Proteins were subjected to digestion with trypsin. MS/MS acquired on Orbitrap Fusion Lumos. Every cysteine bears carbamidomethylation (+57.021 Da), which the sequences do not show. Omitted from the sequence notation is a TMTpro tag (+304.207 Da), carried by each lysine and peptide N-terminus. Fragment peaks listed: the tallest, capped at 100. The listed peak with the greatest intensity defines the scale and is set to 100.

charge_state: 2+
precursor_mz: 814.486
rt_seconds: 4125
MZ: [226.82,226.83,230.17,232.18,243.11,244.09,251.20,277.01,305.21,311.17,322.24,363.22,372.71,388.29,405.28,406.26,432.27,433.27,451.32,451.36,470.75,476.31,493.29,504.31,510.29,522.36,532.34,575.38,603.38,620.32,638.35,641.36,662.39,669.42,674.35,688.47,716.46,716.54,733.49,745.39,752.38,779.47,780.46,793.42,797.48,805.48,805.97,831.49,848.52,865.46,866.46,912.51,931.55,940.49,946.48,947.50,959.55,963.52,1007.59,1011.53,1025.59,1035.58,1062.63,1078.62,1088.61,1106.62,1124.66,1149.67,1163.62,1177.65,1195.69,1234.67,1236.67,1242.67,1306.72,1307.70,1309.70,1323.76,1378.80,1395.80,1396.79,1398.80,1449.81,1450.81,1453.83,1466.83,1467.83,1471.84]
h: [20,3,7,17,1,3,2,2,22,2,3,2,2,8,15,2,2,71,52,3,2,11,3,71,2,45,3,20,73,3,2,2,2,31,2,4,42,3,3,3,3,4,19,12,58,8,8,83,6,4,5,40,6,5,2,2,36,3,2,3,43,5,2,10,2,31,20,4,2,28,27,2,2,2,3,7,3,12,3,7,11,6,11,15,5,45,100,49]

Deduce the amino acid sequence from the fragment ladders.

The neutral mass calculated from the precursor m/z 814.486 and charge 2+ is 1626.957 Da.

y series | from C-terminus | start H2O + H+ (19.018):
y1 451.32: +432.30 = K(+304.21)
y2 522.36: +71.04 = A
y3 669.42: +147.06 = F
y4 797.48: +128.06 = Q
y5 912.51: +115.03 = D
y6 1025.59: +113.08 = L/I
y7 1124.66: +99.07 = V
y8 1195.69: +71.03 = A
Remaining mass between the last y ion and MH+: 432.27 = Q with the terminal +304.21

b series, N-terminal end first, starting from the mass of a proton (1.007):
b1 433.27: +432.26 = Q with the terminal +304.21
b2 504.31: +71.04 = A
b3 603.38: +99.07 = V
b4 716.46: +113.08 = L/I
b5 831.49: +115.03 = D
b6 959.55: +128.06 = Q
b7 1106.62: +147.07 = F
b8 1177.65: +71.03 = A
From the last b ion to the whole peptide (MH+ - H2O): 432.30 = K(+304.21)

This spectrum was matched to QAVLDQFAK, which has a computed mass of 1626.959 Da. These steps cannot tell L from I.

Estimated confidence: secure, 99%
Peak identities: DQ internal 244.09; tag ion 305.21; a1 405.28; b1 433.27; y1 451.32; a2 476.31; b2 504.31; y2 522.36; a3 575.38; b3 603.38; y3 669.42; a4 688.47; b4 716.46; y4-H2O 779.47; y4-NH3 780.46; y4 797.48; prec-H2O^2 805.48; prec-NH3^2 805.97; b5 831.49; y5 912.51; a6 931.55; b6 959.55; y6-H2O 1007.59; y6 1025.59; a7 1078.62; b7-H2O 1088.61; b7 1106.62; y7 1124.66; b8 1177.65; y8 1195.69